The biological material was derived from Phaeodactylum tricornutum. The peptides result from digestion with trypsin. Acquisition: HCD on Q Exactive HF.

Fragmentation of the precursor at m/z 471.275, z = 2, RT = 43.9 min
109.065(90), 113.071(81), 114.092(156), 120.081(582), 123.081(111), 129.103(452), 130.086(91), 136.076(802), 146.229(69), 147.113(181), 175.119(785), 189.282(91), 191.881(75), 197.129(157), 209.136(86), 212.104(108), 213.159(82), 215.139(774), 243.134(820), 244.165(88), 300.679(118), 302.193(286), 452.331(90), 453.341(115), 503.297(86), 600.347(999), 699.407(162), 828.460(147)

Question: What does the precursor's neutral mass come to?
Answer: A neutral mass of 940.535 Da follows from (m/z − 1.00728) × 2.

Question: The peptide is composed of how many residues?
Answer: The peptide is 8 residues long.

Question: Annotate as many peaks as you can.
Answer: 600.347 is y5; 243.134 is b2; 175.119 is y1; 215.139 is a2; 699.407 is y6; 197.129 is int(VP); 828.460 is y7; 300.679 is y5^2; 212.104 is int(PN); 503.297 is y4

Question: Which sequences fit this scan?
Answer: IEVPNLTR
Est. probability: 0.99

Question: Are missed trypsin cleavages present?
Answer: None present.

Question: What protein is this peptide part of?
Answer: Kinesin motor domain-containing protein (PTTT1_LOCUS47867, A0A8J9TLX4), residues 48 to 55.